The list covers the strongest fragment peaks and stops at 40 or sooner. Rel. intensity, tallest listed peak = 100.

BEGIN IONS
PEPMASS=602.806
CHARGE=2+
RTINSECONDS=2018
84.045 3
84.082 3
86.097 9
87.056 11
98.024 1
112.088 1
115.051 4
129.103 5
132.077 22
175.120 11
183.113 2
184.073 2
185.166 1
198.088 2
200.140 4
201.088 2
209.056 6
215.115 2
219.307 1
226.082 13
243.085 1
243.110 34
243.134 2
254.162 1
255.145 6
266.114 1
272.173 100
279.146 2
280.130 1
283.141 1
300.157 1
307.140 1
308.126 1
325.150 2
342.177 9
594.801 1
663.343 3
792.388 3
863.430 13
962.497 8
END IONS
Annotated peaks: {"y(1) +R": 175.120, "y(2) +P": 272.173, "y(5) +LYD": 663.343, "y(6) +E": 792.388, "y(7) +A": 863.430, "y(8) +V": 962.497, "b(2) +NQ": 243.110, "b(3) +V": 342.177, "y(2)-H2O": 254.162, "y(2)-NH3": 255.145, "b(2)-NH3": 226.082, "b(3)-NH3": 325.150, "a(1)": 87.056, "a(2)": 215.115, "int AE": 201.088, "int EL": 243.134, "int VAE": 300.157, "immonium E-H2O": 84.045, "immonium L/I": 86.097, "immonium R-NH3": 112.088}
Hits: {"NQVAELYDPR": "confident, 99%"}
Theoretical neutral mass: 1203.5884 Da | Bond coverage: 6 of 9 | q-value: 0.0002 | Taxon: Dictyostelium discoideum

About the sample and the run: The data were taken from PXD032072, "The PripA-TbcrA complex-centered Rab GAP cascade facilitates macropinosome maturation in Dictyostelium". The analysed material came from Dictyostelium discoideum. Anti-GFP immunoprecipitation from cell lysates, SDS-PAGE, lane cut into three slices, in-gel trypsin digestion; Easy-nLC1000 C18 120 min gradient, Q Exactive top-15 DDA HCD. The protease here was trypsin. Fragmentation: HCD; instrument: Q Exactive.